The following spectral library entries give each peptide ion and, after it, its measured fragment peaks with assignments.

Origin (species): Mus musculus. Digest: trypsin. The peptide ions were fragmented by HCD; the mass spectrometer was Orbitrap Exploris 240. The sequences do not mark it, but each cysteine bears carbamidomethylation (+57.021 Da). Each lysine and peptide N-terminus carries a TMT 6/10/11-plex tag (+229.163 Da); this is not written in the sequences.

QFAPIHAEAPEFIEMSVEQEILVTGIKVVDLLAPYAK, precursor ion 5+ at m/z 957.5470
    707.430, 100 y4
    905.474, 46 b14++
    784.410, 42 b12++
    840.952, 33 b13++
    1005.505, 28 b16-H2O++
    778.467, 25 y5
    597.828, 25 b9++
    447.314, 20 y2
    710.875, 19 b11++
    1194.650, 15 b9
    923.086, 15 y13++
    1055.039, 15 b17-H2O++
    970.994, 15 b15++
    1128.565, 15 b18++
    610.377, 14 y3
    354.218, 14 y4++
    1023.144, 14 y15++
    562.309, 13 b8++
    973.609, 13 y14++
    376.276, 13 y1
    1014.510, 13 b16++
    258.109, 13 internal EQ
    230.170, 12 intact tag
    1257.116, 12 b20++
    942.584, 11
    838.413, 10
    1079.686, 10 y16++
    120.081, 9 immonium F
    1154.736, 9
    786.471, 8 b5
    240.098, 8 internal EQ-H2O
    728.488, 8
    841.535, 8
    1267.820, 8
    670.672, 7
    1123.611, 7 b8
    110.071, 7 immonium H
    1136.728, 7 y17++ isotope
    1041.650, 7
    233.128, 6
    462.269, 6 b6++
    1055.666, 6
    603.985, 6
    576.336, 6 b3
    770.913, 6
    629.419, 6 internal TGIK
    891.551, 6 y6
    770.412, 6
    387.151, 5 internal EQE
    703.695, 5
    827.557, 5
    1239.788, 5
    1004.637, 5 y7
    1168.753, 5
    497.788, 5 b7++
    1138.741, 5
    136.076, 5 immonium Y
    369.141, 5 internal EQE-H2O
    138.055, 4
    1136.228, 4 y17++
    560.971, 4
    374.172, 4 internal PEF
    784.513, 4
    330.112, 4
P(correct): 0.98